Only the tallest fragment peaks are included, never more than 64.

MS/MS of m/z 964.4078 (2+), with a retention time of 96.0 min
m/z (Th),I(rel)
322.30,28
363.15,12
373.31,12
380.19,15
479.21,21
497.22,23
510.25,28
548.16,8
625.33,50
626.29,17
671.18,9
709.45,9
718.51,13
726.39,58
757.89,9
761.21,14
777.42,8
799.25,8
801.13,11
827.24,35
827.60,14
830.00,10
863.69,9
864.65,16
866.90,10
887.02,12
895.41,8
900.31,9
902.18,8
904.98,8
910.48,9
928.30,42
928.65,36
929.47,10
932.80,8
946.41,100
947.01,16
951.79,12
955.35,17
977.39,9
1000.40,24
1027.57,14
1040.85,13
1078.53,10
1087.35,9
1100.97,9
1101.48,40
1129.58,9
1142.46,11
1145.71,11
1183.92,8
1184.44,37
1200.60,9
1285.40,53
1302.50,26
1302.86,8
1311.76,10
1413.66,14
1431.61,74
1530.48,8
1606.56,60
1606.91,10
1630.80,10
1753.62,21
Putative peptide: [Formyl]-GNPTVEC[Carbamidomethyl]DVTTTDGMFR (high)
Calculated mass: 1926.8088 Da
Bonds covered: 12 of 16
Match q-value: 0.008
From protein: phosphopyruvate hydratase (AB1Y20_011702, A0AB34IJ96)
Residues whose order the peaks leave open: G1-T4, G14-M15
Fragment assignments: y2 at 322.30 | b4-18 at 380.19 | b5-18 at 479.21 | b5 at 497.22 | y4 at 510.25 | y5 at 625.33 | y6 at 726.39 | y7 at 827.24 | y8-18 at 910.48 | y8 at 928.30 | precursor-18(2+) at 955.35 | b9 at 1000.40 | y9 at 1027.57 | b10 at 1101.48 | y10 at 1142.46 | b11-18 at 1184.44 | b12-18 or y11-17 at 1285.40 | y11 at 1302.50 | y12-18 at 1413.66 | y12 at 1431.61 | y13 at 1530.48 | b15 at 1606.56 | b16 at 1753.62

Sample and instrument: Biological source: Prymnesium parvum. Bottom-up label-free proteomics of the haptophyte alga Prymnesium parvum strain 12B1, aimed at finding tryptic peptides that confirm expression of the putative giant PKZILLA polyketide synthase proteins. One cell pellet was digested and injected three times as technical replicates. Protease: trypsin. The peptide ions were fragmented by CID; the mass spectrometer was Orbitrap Fusion. Low-resolution MS/MS; allow 0.5 m/z on fragment masses.